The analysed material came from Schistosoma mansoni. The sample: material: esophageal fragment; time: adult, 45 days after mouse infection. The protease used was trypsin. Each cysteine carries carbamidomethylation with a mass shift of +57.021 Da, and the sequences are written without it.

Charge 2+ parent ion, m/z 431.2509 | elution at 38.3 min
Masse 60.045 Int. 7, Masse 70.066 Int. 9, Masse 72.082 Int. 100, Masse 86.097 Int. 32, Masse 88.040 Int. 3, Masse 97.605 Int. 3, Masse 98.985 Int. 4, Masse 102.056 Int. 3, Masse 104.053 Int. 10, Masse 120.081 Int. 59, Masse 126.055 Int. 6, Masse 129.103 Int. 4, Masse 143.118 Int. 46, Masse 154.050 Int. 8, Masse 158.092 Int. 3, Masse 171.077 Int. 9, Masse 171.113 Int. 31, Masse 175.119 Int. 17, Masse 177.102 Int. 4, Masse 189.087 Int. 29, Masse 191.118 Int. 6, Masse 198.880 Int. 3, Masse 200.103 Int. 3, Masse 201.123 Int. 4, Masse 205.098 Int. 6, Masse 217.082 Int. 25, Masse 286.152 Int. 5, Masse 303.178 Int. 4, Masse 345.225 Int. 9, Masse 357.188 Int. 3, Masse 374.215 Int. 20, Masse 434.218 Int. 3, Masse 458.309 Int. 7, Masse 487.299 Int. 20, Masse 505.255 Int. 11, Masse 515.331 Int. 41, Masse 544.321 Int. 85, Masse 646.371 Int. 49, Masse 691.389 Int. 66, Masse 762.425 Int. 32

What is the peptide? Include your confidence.
VAFGLAQR (prob. 0.99)

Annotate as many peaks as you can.
y1 at 175.119, y2 at 303.178, y3 at 374.215, y4 at 487.299, y5 at 544.321, y6 at 691.389, y7 at 762.425, b2 at 171.113, y1-NH3 at 158.092, y2-NH3 at 286.152, a2 at 143.118, FG-CO internal at 177.102, AQ internal at 200.103, FG internal at 205.098, imm(V) at 72.082, imm(L/I) at 86.097, imm(F) at 120.081
Likely also present: SEMGLGLR [z=2] - b2 at 217.082, y3 at 345.225, y4 at 458.309, y5 at 515.331, y6 at 646.371